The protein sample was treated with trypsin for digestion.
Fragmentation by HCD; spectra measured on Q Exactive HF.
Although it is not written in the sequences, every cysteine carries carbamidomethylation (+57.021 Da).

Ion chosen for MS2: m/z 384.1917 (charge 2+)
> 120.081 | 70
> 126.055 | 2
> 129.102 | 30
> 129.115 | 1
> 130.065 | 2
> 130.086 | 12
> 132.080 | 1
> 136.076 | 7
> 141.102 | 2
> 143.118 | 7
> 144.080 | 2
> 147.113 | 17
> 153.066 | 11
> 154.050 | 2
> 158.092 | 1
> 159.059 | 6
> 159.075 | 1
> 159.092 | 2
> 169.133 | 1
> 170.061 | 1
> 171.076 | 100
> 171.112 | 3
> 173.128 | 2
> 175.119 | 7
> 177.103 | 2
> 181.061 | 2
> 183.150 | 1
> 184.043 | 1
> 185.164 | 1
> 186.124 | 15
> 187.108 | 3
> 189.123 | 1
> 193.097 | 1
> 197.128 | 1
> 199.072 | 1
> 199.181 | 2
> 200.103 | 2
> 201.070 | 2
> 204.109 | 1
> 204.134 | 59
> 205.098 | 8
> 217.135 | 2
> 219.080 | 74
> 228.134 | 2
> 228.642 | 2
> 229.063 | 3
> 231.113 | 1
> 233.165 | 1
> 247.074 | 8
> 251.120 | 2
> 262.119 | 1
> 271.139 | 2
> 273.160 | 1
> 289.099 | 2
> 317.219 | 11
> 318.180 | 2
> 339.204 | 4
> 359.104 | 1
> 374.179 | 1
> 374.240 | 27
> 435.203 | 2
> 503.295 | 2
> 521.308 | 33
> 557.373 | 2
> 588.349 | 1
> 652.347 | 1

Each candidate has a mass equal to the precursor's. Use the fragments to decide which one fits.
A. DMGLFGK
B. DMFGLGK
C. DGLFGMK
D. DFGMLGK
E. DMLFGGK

B. Match counts for b and y ions: 5 for A, 7 for B, 2 for C, 4 for D and 5 for E.

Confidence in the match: 99%
What each peak is:
| m/z | ion |
|---|---|
| 120.081 | imm F |
| 129.102 | y1-H2O |
| 130.086 | y1-NH3 |
| 143.118 | int. GL-CO |
| 147.113 | y1 |
| 171.112 | int. GL |
| 177.103 | int. FG-CO |
| 186.124 | y2-H2O |
| 187.108 | y2-NH3 |
| 204.134 | y2 |
| 205.098 | int. FG |
| 219.080 | a2 |
| 228.134 | int. GLG |
| 229.063 | b2-H2O |
| 247.074 | b2 |
| 317.219 | y3 |
| 318.180 | int. FGL |
| 374.240 | y4 |
| 521.308 | y5 |
| 652.347 | y6 |